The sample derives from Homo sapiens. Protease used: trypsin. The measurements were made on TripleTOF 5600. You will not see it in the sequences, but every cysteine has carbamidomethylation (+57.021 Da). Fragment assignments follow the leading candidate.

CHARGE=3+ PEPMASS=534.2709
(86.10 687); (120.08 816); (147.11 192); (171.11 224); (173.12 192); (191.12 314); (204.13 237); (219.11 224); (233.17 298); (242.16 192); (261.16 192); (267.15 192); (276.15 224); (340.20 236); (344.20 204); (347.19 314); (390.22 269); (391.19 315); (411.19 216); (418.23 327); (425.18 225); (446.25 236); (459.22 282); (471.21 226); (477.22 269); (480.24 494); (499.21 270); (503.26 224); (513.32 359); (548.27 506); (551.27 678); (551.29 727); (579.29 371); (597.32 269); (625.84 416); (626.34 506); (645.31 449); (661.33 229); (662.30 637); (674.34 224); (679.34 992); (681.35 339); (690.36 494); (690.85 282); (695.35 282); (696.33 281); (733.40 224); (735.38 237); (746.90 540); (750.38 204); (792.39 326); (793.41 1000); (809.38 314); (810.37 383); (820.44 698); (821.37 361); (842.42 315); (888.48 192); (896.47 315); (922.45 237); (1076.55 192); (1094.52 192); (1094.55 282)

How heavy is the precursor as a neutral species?
1599.791 Da, which is the difference m/z − 1.00728 multiplied by 3.

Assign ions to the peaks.
86.10  imm(L/I)
120.08  imm(F)
147.11  y1
204.13  y2
233.17  a2
261.16  b2
276.15  y5++
459.22  b4-H2O
480.24  y4
503.26  int. FNLQ
548.27  b5
551.29  y5
661.33  y6-H2O
662.30  y6-NH3
679.34  y6
695.35  b6
809.38  b7
922.45  b8

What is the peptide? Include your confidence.
FLDTAFNLQAFEGK [0.90]

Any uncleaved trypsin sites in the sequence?
It has none.

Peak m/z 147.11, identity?
Ion: y1. m/z: 147.11. Corresponds to the last residue (K), charge 1+.